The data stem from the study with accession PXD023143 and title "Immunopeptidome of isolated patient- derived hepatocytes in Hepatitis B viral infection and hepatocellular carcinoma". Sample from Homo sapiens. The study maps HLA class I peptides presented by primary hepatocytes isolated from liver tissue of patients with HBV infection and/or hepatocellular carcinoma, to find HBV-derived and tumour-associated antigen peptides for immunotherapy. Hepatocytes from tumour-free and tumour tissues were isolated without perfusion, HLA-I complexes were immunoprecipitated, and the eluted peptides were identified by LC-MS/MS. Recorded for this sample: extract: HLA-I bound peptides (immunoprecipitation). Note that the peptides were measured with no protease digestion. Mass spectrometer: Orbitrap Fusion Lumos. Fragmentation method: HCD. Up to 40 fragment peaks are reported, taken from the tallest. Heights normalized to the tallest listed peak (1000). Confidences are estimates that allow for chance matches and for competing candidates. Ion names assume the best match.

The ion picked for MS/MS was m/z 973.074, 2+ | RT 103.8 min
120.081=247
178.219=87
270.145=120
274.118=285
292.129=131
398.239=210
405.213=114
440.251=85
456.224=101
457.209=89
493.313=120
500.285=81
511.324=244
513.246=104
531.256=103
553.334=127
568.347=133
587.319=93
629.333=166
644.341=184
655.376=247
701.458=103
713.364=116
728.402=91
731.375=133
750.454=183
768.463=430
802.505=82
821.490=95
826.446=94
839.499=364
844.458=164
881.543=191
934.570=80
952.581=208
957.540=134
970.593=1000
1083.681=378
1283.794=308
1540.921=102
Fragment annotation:
970.593,y10
1083.681,y11
1283.794,y13
274.118,b3-H2O
120.081,Imm-F
511.324,internal PATKL
398.239,internal PATK
952.581,y10-H2O
644.341,b7-H2O
844.458,b9-H2O
957.540,b10-H2O
568.347,internal PATKLG
731.375,b8-H2O
292.129,b3
270.145,internal PAT
405.213,b4
701.458,y7
531.256,b6-H2O
1540.921,y16
802.505,y8
Match: GSFLGSLSLLPATKLGSIAI
Posterior probability: 0.90
Monoisotopic mass: 1944.1296 Da | Explained intensity: 60% | Bond coverage: 7 of 19 | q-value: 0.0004 | From protein: Acetyl-CoA acetyltransferase, mitochondrial (ACAT1, P24752) | Position in protein: 53-72 | Taxon: Homo sapiens | Stretches of unproven order: G1-F3, G5-L7, S8-L9, P11-A12, K14-I20